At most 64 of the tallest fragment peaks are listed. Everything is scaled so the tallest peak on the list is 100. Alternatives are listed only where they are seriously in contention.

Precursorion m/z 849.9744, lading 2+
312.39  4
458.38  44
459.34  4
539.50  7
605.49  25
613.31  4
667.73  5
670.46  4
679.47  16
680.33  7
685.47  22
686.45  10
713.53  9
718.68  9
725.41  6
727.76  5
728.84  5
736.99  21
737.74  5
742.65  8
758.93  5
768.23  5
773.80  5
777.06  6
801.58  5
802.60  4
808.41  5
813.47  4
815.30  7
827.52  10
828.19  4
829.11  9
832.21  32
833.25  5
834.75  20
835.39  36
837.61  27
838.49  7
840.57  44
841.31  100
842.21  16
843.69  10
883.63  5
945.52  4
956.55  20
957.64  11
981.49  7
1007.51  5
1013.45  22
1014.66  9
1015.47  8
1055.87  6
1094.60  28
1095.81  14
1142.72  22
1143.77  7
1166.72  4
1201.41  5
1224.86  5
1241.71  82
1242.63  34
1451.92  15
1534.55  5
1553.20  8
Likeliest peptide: LLDNTSVTHLFPITK, 90%; or LLDQSSVTHLFPITK, 5%
More than one peptide fits the precursor and some of the fragments.
Modifications: none | Molecular formula: C78H127N19O23 | Calculated mass: 1697.9352 Da | Intensity explained: 53% | Measured neutral mass: 1697.934 Da | Order not fixed by the main ion series: N4-T5, S6-V7, T8-H9, P12-I13, T14-K15
Fragment assignments under the best match: 458.38: y4, 459.34: y4 M+1, 605.49: y5, 679.47: y12++, 718.68: y6, 725.41: b7-H2O, 736.99: y13++, 827.52: b8-NH3, 837.61: y7-H2O, 841.31: precursor-H2O++, 956.55: y8, 957.64: y8 M+1, 981.49: b9, 1094.60: b10, 1142.72: y10, 1143.77: y10 M+1, 1241.71: b11, 1242.63: b11 M+1, 1451.92: b13

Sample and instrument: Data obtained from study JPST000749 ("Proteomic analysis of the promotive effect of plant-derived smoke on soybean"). Conditions of this sample: organism: Glycine max (soybean). The digesting enzyme was trypsin. Spectra were acquired on LTQ Orbitrap. Fragment masses are of low resolution, good to about 0.5 m/z.